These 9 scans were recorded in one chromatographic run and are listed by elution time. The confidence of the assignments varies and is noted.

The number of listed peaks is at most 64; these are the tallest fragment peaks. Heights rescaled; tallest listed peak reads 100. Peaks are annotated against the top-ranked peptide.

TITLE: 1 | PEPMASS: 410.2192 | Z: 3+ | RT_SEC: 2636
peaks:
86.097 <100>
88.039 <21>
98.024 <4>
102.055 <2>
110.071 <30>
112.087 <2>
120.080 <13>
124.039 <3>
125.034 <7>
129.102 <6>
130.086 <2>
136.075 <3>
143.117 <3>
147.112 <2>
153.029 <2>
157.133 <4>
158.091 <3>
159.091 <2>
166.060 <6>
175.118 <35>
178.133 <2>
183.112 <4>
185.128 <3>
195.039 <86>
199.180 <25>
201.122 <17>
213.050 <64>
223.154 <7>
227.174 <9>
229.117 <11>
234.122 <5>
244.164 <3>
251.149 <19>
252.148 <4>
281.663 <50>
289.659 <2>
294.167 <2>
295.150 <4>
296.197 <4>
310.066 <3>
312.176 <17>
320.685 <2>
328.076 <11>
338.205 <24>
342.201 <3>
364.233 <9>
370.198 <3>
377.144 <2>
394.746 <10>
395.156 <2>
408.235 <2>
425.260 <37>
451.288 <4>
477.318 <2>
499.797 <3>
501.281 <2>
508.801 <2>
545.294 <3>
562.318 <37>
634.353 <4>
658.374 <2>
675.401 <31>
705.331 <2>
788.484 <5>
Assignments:
mz,ion
86.097,Imm-L/I
195.039,b2-H2O+
213.050,b2+
281.663,y4++
425.260,y3+
562.318,y4+
175.118,y1+
675.401,y5+
110.071,Imm-H
199.180,internal LI-CO
338.205,y5++
88.039,a1+
251.149,internal LH
312.176,y2+
201.122,internal DL-CO
229.117,internal DL
328.076,b3+
394.746,y6++
227.174,internal LI
364.233,internal ILH
223.154,internal LH-CO
788.484,y6+
451.288,y7++
295.150,y2-NH3+
158.091,y1-NH3+
342.201,internal DLI
310.066,b3-H2O+
499.797,y8-H2O++
545.294,y4-NH3+
408.235,y3-NH3+
112.087,Imm-R-NH3
658.374,y5-NH3+
508.801,y8++
477.318,internal LILH
294.167,y2-H2O+
Call: DN[Ammonia-loss]DLILHLHR (confidence 75%)
Precursor neutral mass: 1227.636 Da

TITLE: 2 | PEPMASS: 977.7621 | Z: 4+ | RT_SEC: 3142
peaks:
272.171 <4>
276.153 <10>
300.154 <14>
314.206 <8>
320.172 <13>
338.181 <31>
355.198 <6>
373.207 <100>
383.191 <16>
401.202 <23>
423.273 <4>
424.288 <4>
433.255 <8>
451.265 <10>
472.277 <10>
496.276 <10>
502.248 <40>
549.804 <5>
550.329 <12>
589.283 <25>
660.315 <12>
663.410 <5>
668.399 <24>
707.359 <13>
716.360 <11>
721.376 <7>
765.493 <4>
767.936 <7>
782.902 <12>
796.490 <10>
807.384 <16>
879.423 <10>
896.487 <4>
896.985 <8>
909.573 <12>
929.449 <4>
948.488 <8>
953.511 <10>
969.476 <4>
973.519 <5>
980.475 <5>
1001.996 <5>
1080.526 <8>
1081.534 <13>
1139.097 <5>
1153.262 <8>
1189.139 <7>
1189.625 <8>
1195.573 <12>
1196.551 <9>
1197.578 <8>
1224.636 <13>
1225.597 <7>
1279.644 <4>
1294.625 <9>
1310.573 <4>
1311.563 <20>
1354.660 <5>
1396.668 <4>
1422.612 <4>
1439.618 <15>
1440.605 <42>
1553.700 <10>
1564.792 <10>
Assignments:
mz,ion
373.207,y3+
338.181,b3+
668.399,y6+
300.154,internal ADL
320.172,b3-H2O+
707.359,b13-H2O++
909.573,y8+
550.329,b5+
716.360,b13++
796.490,y7+
472.277,y4+
451.265,b4+
276.153,y2+
896.985,y16++ M+1
433.255,b4-H2O+
314.206,internal TIV
721.376,y19+++
767.936,y13++
1189.139,y21++
355.198,y3-H2O+
663.410,b6+
549.804,b10-H2O++
1001.996,b18++
424.288,internal KPVV
896.487,y16++
423.273,a4+
929.449,b17-NH3++
Call: VHTIVISTQHAEDVTNEQIAADLM[Oxidation]EHVIKPVVPEK at M+1 (confidence 75%) or VHTIVISTQHAEDVTNEQIAADLMEH[Oxidation]VIKPVVPEK at M+1 (confidence 10%)
Species: Phaeodactylum tricornutum; Precursor neutral mass: 3907.019 Da (M+1 peak)

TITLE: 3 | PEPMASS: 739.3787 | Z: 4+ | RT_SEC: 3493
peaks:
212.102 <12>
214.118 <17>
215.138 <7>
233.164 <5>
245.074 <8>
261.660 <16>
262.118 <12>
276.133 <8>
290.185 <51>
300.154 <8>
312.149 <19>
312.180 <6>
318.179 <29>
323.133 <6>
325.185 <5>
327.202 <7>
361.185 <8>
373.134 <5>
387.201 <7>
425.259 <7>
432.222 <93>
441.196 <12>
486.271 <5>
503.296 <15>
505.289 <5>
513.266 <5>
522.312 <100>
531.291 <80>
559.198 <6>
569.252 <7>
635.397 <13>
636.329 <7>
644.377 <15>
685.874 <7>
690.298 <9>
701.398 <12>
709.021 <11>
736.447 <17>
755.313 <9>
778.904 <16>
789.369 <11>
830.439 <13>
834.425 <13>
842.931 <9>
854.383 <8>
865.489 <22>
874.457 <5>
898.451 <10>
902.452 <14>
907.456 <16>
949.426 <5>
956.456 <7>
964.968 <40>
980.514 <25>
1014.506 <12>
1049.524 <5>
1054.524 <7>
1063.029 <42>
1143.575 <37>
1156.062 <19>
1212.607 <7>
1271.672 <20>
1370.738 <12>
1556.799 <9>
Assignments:
mz,ion
522.312,y4+
432.222,b3+
531.291,b4+
290.185,a2+
1063.029,y18++
964.968,y16++
1143.575,y9+
318.179,b2+
980.514,y8+
865.489,y7+
1271.672,y10+
1156.062,y20++
214.118,internal NV
736.447,y6+
907.456,y15++
261.660,y4++
778.904,y13++
644.377,b5+
503.296,a4+
834.425,y14-NH3++
830.439,b7+
635.397,y5+
441.196,internal EPVD
701.398,b6+
1014.506,y17++
1370.738,y11+
262.118,internal FN
709.021,y18+++
898.451,y15-H2O++
842.931,y14++
1556.799,y13+
361.185,internal FNV
245.074,internal DE
300.154,internal IGE
327.202,internal NVI
569.252,internal PVDEQ
1054.524,y18-NH3++
1212.607,y21++
215.138,internal TL
956.456,y16-NH3++
425.259,y3+
685.874,y11++
312.180,y2+
373.134,internal DEQ
505.289,y4-NH3+
Call: [Carbamidomethyl]-IFNVIGEPVDEQGEVKYDETLPIHR (confidence 75%)
Precursor neutral mass: 2953.486 Da

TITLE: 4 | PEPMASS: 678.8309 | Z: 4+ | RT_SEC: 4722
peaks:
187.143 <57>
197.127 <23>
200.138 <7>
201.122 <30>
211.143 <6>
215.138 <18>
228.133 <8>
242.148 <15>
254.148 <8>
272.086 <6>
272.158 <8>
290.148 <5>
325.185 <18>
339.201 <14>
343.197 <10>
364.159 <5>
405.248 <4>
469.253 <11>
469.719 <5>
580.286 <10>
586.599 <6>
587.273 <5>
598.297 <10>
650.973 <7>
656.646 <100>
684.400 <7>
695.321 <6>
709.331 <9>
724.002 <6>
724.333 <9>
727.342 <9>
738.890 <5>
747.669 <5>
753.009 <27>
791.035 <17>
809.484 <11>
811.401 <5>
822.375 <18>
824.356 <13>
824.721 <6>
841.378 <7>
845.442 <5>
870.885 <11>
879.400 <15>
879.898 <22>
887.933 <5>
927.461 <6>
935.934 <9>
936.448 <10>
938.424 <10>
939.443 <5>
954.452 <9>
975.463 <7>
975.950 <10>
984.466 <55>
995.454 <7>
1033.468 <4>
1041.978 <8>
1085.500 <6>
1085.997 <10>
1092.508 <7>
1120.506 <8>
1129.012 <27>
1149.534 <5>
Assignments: -
Call: no reliable match
Precursor neutral mass: 2711.294 Da

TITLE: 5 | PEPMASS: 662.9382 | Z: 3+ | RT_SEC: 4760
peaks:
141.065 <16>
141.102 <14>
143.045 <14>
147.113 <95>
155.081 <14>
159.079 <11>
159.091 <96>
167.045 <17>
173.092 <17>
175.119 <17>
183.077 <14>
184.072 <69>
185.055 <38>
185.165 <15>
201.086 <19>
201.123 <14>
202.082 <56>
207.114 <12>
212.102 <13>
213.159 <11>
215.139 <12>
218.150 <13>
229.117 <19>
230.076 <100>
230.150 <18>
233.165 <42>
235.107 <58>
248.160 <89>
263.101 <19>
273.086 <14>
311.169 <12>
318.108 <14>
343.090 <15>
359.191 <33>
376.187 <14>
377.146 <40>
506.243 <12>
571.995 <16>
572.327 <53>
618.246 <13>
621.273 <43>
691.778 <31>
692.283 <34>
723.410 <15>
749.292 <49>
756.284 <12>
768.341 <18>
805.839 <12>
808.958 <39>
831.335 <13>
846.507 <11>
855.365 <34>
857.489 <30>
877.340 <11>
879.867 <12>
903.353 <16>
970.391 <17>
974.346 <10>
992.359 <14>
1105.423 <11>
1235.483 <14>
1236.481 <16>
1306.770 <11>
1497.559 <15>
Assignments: -
Call: no peptide assigned
Precursor neutral mass: 1985.793 Da

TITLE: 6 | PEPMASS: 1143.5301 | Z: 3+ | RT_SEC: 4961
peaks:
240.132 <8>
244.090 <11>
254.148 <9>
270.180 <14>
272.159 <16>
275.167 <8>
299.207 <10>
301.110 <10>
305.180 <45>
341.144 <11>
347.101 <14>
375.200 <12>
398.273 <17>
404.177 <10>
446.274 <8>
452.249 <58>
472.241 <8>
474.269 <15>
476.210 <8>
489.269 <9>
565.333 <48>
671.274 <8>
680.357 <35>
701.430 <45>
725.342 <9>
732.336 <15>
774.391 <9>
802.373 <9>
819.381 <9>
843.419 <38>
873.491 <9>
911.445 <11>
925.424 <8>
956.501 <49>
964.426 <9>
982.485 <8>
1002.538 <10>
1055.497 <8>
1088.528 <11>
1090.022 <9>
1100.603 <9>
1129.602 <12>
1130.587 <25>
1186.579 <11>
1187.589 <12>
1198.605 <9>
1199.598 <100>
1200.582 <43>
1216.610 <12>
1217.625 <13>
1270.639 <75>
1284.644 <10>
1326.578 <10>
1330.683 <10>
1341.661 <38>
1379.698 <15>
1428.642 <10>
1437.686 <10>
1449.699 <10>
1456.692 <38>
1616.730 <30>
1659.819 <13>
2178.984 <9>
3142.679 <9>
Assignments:
mz,ion
1199.598,y10+
1270.639,y11+
452.249,y4+
956.501,y8+
565.333,y5+
305.180,y3+
701.430,b7+
1341.661,y12+
843.419,y7+
1456.692,y13+
680.357,y6+
1616.730,y14+
398.273,b4+
1379.698,b13+
347.101,internal C[Carbamidomethyl]DA
270.180,internal VAV
1216.610,b12+
375.200,internal AVFG
1129.602,b11+
244.090,internal DQ
299.207,b3+
1198.605,b12-H2O+
873.491,b9+
Call: KVAVFGVGDQQSYGDNFC[Carbamidomethyl]DAAGE[Carbamidomethyl]LYDLFSAK (confidence 75%)
Precursor neutral mass: 3427.568 Da

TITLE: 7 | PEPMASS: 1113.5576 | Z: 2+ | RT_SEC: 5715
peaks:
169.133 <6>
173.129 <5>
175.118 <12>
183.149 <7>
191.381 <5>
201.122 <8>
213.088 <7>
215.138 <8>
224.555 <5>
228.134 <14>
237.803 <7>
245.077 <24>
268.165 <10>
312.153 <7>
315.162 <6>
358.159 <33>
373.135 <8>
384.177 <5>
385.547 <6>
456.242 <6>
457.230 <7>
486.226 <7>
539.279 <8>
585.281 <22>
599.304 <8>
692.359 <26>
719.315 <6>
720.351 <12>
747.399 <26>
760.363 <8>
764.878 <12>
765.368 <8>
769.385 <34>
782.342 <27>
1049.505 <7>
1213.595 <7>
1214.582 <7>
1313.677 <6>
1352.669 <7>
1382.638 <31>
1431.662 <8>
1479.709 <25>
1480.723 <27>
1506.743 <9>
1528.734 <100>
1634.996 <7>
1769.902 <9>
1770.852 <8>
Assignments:
mz,ion
1528.734,y14+
358.159,b3+
1480.723,b14+ M+1
747.399,y7+
1479.709,b14+
245.077,b2+
585.281,b6+
228.134,internal VGA
764.878,y14++
268.165,internal PLG
1769.902,y17+
457.230,b4+
315.162,y3-H2O+
Call: EDLVGAIPPVGFFDPLGFADK and a sodium ion in place of a proton (+21.982 Da), position not fixed by the fragments (confidence 40%)
Precursor neutral mass: 2225.101 Da

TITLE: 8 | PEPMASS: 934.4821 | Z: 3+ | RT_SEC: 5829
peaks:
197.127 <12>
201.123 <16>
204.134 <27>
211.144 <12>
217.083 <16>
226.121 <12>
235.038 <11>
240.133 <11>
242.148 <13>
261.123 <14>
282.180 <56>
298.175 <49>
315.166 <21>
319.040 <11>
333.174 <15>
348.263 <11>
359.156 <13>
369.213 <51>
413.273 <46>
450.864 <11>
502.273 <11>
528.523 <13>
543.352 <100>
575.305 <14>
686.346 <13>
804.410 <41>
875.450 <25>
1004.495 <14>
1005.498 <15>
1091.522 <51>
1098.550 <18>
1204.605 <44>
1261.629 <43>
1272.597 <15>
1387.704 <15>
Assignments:
mz,ion
282.180,b3-H2O+
1091.522,y9+
413.273,b4+
1204.605,y10+
1261.629,y11+
804.410,y6+
875.450,y7+
315.166,y2-H2O+
1098.550,b10+
201.123,b2+
217.083,internal TD
1005.498,y8+ M+1
333.174,y2+
1004.495,y8+
575.305,y4+
359.156,internal TQE
686.346,y5-NH3+
Call: VTVLVNDVEELTDIGLSEATQELE[Carbamidomethyl]K (confidence 30%) or VTVLVNDVEELTDIGLSEATQELEK[Carbamidomethyl] (confidence 10%)
Precursor neutral mass: 2800.424 Da

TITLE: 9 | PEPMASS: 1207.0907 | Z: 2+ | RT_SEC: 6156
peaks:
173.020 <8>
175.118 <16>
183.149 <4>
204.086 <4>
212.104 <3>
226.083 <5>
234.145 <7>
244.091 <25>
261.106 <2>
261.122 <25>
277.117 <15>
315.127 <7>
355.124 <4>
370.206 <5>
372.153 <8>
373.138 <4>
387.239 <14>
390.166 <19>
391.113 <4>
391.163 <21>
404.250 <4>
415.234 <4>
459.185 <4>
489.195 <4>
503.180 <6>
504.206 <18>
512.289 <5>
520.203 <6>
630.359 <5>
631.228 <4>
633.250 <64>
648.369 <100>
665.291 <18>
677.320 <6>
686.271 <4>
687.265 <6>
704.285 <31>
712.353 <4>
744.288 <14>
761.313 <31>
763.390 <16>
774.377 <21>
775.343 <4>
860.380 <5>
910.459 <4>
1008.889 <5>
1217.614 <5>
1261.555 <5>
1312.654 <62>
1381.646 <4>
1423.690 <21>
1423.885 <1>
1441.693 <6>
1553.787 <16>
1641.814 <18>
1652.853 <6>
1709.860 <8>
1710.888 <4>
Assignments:
mz,ion
648.369,y6+
633.250,b5+
1312.654,y12+
704.285,b6+
761.313,b7+
244.091,internal EN
261.122,b2+
1423.690,y13-NH3+
391.163,internal FEN
390.166,b3+
665.291,internal PTGFFD
504.206,b4+
1553.787,y14+
763.390,y7+
277.117,internal FE
744.288,b7-NH3+
372.153,b3-H2O+
1709.860,y16+
234.145,y2+
315.127,internal NEA
1652.853,y15+
687.265,b6-NH3+
520.203,internal FENE
226.083,internal EN-H2O
630.359,y6-H2O+
860.380,b8+
415.234,internal PFGL
686.271,b6-H2O+
910.459,y8+
712.353,y13-NH3++
404.250,y4+
Call: [Acetyl]-AFENEAGVIQPTGFFDPFGLSK (confidence 85%)
Molecular formula: C113H161N25O34; Calculated mass: 2412.1638 Da; Precursor mass error: +1.3 ppm; Explained intensity: 77%; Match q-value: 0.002; Species: Phaeodactylum tricornutum; Precursor neutral mass: 2412.167 Da

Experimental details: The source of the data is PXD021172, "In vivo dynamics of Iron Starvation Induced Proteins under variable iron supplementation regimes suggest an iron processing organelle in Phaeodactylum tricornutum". The material is from Phaeodactylum tricornutum. Sample conditions: material: cells. The digestion used trypsin. Instrument = Q Exactive Plus.